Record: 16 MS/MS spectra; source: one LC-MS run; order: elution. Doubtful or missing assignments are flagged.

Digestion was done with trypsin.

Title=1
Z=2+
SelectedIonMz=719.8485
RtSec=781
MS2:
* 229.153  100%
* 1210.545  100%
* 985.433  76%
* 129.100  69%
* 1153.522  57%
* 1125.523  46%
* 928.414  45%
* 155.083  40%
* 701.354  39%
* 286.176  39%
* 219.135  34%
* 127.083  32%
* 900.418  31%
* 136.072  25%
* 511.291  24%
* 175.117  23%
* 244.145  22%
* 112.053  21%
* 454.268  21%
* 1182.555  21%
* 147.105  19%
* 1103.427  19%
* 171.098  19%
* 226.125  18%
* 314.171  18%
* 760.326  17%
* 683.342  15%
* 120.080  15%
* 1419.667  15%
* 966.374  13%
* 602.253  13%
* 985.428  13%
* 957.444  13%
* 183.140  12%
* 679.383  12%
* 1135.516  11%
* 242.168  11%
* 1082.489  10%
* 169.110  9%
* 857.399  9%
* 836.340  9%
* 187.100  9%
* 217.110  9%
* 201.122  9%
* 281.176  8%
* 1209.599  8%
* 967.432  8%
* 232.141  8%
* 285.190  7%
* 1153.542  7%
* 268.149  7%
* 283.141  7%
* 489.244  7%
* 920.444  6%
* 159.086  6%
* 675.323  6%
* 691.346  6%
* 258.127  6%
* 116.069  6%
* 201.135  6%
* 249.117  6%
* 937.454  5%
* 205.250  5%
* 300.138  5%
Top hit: SGDRGETGPAGPAGPI 0.90
Calculated mass: 1437.6848 Da; Intensity explained: 53%
Assigned peaks: 229.153 y2, 286.176 y3, 454.268 y5, 511.291 y6, 679.383 y8, 602.253 b6, 760.326 b8, 928.414 b10, 985.433 b11, 1082.489 b12, 1153.522 b13, 1210.545 b14, 967.432 b11-H2O, 1135.516 b13-H2O, 900.418 a10, 957.444 a11, 1125.523 a13, 1182.555 a14, 155.083 int GP, 283.141 int GPAG

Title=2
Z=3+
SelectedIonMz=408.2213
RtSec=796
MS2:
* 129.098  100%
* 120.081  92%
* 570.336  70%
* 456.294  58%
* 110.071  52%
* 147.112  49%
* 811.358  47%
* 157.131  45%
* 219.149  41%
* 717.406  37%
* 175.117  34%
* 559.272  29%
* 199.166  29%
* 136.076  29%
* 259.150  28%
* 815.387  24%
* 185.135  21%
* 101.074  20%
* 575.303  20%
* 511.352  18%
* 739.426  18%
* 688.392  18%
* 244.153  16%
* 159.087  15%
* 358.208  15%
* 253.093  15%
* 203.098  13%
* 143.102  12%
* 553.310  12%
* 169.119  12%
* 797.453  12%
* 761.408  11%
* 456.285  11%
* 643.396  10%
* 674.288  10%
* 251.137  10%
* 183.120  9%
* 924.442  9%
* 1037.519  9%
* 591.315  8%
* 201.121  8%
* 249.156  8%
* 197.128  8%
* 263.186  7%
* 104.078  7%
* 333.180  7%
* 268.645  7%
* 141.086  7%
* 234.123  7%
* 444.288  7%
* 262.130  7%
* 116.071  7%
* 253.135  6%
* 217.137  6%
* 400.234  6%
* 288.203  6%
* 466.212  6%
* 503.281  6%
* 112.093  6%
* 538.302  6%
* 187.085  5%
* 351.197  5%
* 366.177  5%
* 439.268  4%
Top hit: ALLIHDPEADK at M+1 0.99
Calculated mass: 1220.6401 Da; Intensity explained: 21%
Assigned peaks: 147.112 y1, 333.180 y3, 559.272 y5, 674.288 y6, 811.358 y7, 924.442 y8, 1037.519 y9, 157.131 a2, 366.177 int IHD, 110.071 immonium H

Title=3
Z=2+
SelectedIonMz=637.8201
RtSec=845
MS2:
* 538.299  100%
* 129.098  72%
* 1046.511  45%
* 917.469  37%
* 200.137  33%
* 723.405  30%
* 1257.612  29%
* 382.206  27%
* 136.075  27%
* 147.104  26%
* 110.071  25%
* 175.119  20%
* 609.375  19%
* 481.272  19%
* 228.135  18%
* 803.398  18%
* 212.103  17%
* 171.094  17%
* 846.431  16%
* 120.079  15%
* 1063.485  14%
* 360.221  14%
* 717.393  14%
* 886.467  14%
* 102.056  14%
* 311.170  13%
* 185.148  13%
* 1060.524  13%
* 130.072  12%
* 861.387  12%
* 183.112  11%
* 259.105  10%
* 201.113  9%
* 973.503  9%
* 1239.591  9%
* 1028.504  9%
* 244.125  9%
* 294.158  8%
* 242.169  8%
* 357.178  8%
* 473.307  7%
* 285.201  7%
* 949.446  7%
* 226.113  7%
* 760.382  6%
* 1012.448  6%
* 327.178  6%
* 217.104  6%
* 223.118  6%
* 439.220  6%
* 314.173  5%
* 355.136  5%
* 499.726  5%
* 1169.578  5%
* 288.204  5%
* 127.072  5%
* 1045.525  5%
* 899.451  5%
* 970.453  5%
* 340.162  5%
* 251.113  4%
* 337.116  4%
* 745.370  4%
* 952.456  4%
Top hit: NLEAETQAEIR at M+1 0.90
Calculated mass: 1272.6310 Da; Intensity explained: 24%
Assigned peaks: 175.119 y1, 288.204 y2, 717.393 y6, 846.431 y7, 917.469 y8, 1046.511 y9, 228.135 b2, 357.178 b3, 899.451 y8-H2O, 1028.504 y9-H2O, 200.137 a2, 314.173 int LEA, 102.056 immonium E

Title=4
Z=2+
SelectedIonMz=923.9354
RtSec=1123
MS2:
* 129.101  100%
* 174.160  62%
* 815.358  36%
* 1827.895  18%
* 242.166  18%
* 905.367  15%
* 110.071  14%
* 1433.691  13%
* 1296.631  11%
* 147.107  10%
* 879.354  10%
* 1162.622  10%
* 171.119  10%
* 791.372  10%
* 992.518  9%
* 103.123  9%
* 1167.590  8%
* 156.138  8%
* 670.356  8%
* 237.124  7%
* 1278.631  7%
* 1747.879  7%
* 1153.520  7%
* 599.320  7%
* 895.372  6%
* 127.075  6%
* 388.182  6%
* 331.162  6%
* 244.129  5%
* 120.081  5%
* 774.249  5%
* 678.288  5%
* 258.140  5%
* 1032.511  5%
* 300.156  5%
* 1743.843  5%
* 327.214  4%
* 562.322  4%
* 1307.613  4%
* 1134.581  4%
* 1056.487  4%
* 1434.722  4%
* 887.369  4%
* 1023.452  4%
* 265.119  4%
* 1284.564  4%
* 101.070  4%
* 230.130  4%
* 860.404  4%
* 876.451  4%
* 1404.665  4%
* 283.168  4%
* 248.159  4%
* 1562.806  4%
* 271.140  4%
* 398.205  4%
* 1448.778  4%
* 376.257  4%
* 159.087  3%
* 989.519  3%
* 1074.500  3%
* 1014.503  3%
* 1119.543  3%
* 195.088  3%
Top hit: TYFHETDEFIADKTK at M+2 0.90
Calculated mass: 1843.8628 Da; Intensity explained: 33%
Assigned peaks: 248.159 y2, 376.257 y3, 562.322 y5, 1167.590 y10, 1296.631 y11, 1433.691 y12, 1743.843 y14, 265.119 b2, 678.288 b5, 129.101 y1-H2O, 1278.631 y11-H2O, 237.124 a2, 110.071 immonium H, 120.081 immonium F

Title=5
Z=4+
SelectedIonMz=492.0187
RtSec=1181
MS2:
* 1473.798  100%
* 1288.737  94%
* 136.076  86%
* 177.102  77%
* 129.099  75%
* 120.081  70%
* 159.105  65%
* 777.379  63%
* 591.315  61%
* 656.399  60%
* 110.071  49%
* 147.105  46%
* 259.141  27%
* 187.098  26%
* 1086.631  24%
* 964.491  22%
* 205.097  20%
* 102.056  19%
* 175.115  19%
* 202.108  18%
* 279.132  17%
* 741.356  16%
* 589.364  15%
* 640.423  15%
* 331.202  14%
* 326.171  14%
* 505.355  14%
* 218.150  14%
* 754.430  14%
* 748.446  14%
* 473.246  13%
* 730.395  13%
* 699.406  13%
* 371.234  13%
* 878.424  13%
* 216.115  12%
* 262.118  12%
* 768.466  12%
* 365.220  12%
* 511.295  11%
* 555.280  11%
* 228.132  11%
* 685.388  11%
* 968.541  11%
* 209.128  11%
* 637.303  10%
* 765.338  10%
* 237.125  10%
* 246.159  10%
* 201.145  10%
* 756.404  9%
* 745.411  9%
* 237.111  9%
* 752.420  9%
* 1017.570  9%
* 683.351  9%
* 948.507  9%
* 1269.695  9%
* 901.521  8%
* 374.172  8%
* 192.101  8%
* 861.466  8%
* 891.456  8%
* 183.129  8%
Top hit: YTNKEELPPHVPVEIAK at M+1 0.55; another sequence or form 0.45
Assigned peaks: 218.150 y2, 656.399 y6, 1086.631 y10, 765.338 b6, 878.424 b7, 374.172 b6-H2O++, 237.125 a2, 102.056 immonium E, 110.071 immonium H, 136.076 immonium Y

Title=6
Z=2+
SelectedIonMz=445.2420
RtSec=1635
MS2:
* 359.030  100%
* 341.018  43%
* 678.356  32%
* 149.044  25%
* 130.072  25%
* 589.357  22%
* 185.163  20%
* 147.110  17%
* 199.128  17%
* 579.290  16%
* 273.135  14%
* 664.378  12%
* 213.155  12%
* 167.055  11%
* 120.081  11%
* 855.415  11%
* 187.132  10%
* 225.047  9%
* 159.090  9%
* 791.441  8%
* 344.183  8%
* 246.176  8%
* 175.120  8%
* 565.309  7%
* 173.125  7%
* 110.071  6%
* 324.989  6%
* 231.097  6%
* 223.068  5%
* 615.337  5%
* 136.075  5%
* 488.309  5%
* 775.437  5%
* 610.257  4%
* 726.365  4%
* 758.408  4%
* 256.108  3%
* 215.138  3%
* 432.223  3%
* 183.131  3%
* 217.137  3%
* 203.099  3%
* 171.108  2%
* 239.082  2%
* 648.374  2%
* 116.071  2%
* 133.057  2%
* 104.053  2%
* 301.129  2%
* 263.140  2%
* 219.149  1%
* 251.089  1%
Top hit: NWTELVK 0.75; another sequence or form 0.25
Assigned peaks: 488.309 y4, 589.357 y5, 775.437 y6, 301.129 b2, 758.408 y6-NH3, 273.135 a2, 159.090 immonium W

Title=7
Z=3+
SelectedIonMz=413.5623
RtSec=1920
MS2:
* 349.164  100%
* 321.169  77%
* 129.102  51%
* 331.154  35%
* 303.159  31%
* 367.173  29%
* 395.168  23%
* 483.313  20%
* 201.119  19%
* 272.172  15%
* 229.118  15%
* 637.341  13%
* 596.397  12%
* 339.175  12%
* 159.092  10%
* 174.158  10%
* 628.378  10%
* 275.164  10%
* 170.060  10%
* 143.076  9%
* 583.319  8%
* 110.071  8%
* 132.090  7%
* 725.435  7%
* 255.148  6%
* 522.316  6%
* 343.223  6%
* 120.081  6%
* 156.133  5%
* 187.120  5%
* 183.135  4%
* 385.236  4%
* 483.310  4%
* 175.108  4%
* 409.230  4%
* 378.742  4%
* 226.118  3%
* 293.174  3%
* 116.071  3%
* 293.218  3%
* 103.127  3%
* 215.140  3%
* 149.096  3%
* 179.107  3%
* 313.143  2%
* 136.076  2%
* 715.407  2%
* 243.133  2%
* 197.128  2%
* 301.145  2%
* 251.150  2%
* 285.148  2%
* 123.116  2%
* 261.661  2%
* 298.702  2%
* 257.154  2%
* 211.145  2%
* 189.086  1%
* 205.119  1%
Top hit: WLSTIDIHPR at M+1 0.70; another sequence or form 0.30
Assigned peaks: 272.172 y2, 409.230 y3, 205.119 y3++, 522.316 y4, 261.661 y4++, 637.341 y5, 255.148 y2-NH3, 583.319 b5-H2O, 110.071 immonium H, 159.092 immonium W

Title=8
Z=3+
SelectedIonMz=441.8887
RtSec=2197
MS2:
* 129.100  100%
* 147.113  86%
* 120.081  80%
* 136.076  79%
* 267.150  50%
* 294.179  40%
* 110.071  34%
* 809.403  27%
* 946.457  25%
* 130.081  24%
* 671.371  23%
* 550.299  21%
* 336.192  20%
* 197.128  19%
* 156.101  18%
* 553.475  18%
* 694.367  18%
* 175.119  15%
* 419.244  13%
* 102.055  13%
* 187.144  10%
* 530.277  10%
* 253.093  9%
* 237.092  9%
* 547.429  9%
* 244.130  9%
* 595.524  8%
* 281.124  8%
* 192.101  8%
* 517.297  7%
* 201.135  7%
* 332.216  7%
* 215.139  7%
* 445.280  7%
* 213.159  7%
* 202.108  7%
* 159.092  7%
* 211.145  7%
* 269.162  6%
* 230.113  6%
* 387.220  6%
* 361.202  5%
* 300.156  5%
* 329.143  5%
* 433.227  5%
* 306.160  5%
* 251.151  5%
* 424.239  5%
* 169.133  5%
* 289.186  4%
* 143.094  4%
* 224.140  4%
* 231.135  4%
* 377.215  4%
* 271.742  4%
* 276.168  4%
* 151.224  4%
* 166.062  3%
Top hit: YTLHDFQIMR 0.98
Calculated mass: 1322.6441 Da; Intensity explained: 32%
Assigned peaks: 175.119 y1, 306.160 y2, 419.244 y3, 694.367 y5, 809.403 y6, 946.457 y7, 530.277 y8++, 110.071 immonium H, 120.081 immonium F, 136.076 immonium Y

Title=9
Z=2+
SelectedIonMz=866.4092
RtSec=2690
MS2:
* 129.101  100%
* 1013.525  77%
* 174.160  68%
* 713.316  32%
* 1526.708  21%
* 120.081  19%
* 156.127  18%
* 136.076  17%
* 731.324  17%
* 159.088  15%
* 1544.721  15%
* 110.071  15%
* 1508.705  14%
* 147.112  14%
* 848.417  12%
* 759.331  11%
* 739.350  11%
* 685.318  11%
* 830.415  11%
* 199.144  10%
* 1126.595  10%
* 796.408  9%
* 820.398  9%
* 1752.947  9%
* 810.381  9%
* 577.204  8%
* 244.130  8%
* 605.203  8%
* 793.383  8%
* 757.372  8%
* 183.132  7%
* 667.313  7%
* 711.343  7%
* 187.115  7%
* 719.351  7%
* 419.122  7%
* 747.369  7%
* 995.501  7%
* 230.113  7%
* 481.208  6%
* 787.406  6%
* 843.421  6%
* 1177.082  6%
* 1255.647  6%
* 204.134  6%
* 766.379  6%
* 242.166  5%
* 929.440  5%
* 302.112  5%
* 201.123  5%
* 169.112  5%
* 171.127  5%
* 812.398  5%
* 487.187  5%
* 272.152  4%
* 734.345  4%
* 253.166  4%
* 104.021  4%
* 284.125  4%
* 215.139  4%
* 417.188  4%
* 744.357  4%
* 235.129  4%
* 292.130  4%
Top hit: MGDDWIPSSPQELAGK at M+1 0.85; another sequence or form 0.15
Calculated mass: 1729.7981 Da; Intensity explained: 28%
Assigned peaks: 147.112 y1, 204.134 y2, 1013.525 y10, 419.122 b4, 605.203 b5, 129.101 y1-H2O, 577.204 a5

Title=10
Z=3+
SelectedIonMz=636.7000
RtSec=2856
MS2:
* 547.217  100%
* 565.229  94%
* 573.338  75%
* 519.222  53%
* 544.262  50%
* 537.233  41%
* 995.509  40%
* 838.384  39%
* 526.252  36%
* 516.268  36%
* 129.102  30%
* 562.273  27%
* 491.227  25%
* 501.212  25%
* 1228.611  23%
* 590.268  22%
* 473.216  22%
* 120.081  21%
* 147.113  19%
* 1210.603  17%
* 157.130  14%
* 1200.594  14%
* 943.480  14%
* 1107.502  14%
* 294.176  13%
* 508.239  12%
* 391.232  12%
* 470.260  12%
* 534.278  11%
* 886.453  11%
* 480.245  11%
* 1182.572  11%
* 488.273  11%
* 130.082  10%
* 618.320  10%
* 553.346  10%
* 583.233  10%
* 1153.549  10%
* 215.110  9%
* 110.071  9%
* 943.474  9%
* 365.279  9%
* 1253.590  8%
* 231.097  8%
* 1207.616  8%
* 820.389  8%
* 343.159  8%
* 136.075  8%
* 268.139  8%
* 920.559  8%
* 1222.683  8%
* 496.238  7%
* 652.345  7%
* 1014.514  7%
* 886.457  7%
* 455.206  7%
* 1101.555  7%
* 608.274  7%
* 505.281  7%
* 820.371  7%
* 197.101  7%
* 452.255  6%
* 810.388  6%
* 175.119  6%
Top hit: ALTLLHTVASTNLPLSTR 0.30; another sequence or form 0.70
Assigned peaks: 175.119 y1, 573.338 y5, 920.559 b9, 1222.683 b12, 110.071 immonium H

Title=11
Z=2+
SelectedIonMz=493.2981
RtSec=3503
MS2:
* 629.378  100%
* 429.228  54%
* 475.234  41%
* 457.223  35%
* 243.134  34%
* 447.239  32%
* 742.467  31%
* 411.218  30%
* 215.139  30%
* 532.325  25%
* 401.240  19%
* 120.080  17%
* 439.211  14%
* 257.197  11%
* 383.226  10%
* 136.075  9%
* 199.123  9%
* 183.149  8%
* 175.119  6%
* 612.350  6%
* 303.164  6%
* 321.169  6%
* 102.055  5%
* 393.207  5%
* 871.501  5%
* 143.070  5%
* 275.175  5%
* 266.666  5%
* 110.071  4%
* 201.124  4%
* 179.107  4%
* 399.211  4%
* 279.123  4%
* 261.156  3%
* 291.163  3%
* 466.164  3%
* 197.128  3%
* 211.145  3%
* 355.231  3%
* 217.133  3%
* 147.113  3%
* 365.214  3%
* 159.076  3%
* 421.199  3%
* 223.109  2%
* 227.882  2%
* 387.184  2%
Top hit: LELPPIFR at M+1 0.99
Calculated mass: 983.5804 Da; Intensity explained: 44%
Assigned peaks: 175.119 y1, 532.325 y4, 266.666 y4++, 629.378 y5, 742.467 y6, 871.501 y7, 243.134 b2, 612.350 y5-NH3, 215.139 a2, 183.149 int LP-CO, 211.145 int LP, 102.055 immonium E, 120.080 immonium F

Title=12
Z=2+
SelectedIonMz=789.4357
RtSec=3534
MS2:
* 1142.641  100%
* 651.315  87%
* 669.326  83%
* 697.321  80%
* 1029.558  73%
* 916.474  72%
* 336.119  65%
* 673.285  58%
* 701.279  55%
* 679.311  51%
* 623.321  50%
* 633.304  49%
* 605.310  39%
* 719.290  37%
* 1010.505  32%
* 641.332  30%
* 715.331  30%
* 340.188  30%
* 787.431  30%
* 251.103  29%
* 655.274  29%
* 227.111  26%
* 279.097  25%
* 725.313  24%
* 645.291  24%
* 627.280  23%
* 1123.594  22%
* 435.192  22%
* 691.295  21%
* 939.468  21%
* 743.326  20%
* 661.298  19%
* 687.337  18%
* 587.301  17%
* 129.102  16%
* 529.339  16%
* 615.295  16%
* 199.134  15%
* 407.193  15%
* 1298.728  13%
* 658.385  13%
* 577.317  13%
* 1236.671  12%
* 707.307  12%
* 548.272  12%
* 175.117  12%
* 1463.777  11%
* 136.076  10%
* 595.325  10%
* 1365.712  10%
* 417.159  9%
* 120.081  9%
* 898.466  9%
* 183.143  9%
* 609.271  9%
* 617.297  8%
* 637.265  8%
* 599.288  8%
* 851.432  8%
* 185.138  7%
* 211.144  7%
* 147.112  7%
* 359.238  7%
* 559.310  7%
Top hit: DYGVLIEKEGIALR at M+2 0.65; another sequence or form 0.35
Assigned peaks: 175.117 y1, 359.238 y3, 529.339 y5, 658.385 y6, 279.097 b2, 336.119 b3, 435.192 b4, 548.272 b5, 251.103 a2, 407.193 a4, 136.076 immonium Y

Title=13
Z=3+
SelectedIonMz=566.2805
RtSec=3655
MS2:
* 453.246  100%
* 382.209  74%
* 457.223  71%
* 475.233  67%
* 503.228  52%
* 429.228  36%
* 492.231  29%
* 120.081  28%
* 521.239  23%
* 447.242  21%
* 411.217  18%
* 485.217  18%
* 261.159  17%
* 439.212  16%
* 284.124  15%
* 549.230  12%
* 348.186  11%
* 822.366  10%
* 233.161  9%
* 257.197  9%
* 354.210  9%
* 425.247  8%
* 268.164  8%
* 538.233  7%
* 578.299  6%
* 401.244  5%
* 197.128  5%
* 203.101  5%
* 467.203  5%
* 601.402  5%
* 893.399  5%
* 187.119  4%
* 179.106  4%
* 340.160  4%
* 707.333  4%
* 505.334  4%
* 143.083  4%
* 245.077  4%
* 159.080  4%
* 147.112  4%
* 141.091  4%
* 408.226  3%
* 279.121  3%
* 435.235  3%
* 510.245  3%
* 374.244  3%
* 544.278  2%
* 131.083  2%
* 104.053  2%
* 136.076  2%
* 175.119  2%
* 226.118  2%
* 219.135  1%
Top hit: IFIPADFADEMVSNK 0.90
Calculated mass: 1695.8178 Da; Intensity explained: 13%
Assigned peaks: 147.112 y1, 131.083 y2++, 348.186 y3, 578.299 y5, 707.333 y6, 822.366 y7, 893.399 y8, 261.159 b2, 374.244 b3, 233.161 a2, 104.053 immonium M, 120.081 immonium F

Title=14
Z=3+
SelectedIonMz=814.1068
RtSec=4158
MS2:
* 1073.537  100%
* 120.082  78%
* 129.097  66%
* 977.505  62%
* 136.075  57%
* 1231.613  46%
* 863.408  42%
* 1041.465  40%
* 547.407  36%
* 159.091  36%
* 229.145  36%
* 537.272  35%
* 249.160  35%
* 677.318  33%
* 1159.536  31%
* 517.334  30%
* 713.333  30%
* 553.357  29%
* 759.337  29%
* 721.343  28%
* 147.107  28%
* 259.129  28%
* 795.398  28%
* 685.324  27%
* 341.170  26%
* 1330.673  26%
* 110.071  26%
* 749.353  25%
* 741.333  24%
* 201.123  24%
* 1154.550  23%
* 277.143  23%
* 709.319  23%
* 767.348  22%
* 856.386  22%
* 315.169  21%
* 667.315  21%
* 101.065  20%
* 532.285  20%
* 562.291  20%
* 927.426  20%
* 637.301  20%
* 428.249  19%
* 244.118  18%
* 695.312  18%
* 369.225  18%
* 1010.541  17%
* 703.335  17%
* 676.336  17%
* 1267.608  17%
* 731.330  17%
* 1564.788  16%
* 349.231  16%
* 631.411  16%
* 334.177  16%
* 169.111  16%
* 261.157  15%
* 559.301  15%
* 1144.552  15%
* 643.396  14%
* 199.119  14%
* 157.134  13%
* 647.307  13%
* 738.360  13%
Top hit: SLNILLQNNVVSAPLWDAQTSR at M+1 0.85; another sequence or form 0.15
Calculated mass: 2438.2918 Da; Intensity explained: 24%
Assigned peaks: 562.291 y5, 677.318 y6, 863.408 y7, 1073.537 y9, 537.272 y9++, 1144.552 y10, 1231.613 y11, 1330.673 y12, 201.123 b2, 315.169 b3, 428.249 b4, 159.091 immonium W

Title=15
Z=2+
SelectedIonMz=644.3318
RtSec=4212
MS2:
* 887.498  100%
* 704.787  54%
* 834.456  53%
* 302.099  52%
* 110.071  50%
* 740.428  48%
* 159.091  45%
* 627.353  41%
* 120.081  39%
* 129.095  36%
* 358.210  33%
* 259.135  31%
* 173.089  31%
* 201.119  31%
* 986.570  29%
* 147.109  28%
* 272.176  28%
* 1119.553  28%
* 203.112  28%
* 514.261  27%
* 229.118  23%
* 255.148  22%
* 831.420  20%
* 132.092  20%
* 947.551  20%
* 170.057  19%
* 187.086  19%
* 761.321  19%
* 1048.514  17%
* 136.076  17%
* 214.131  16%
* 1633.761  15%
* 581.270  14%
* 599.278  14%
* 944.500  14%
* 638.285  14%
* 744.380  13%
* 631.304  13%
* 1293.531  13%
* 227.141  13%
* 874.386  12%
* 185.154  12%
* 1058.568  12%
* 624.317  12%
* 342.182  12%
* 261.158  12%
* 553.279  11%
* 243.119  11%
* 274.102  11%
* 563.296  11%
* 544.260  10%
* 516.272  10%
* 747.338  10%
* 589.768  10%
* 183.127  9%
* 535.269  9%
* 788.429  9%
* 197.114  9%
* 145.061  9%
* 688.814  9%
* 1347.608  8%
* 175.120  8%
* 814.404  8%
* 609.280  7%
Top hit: DGEVFLLEN(-17.03)LR 0.70; another sequence or form 0.30
Assigned peaks: 175.120 y1, 514.261 y4, 627.353 y5, 740.428 y6, 887.498 y7, 986.570 y8, 302.099 b3, 145.061 a2, 274.102 a3, 120.081 immonium F

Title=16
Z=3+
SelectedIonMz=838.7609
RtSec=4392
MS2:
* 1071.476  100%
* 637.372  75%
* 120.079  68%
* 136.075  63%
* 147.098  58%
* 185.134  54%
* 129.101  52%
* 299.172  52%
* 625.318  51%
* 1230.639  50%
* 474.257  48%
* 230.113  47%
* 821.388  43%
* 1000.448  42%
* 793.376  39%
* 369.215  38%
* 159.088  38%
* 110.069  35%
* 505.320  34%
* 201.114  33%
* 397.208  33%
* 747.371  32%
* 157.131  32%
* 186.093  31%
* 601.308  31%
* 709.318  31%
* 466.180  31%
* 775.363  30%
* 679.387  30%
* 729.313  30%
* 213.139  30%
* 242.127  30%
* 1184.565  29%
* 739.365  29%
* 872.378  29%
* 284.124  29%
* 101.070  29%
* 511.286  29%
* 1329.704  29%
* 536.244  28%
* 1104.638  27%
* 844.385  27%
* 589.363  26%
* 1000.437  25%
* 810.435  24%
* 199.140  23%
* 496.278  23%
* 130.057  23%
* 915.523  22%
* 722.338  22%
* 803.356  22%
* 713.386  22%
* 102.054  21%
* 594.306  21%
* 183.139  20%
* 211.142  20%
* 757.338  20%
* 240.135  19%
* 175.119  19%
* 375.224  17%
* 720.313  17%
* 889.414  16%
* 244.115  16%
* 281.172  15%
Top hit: VEHVEDYQAIVDAEWQIILDK at M+1 0.90
Calculated mass: 2512.2486 Da; Intensity explained: 26%
Assigned peaks: 375.224 y3, 915.523 y7, 1230.639 y10, 1329.704 y11, 709.318 b6, 872.378 b7, 1000.437 b8, 1071.476 b9, 536.244 b9++, 1184.565 b10, 713.386 y12-NH3++, 844.385 a7, 101.070 immonium Q, 102.054 immonium E, 110.069 immonium H, 136.075 immonium Y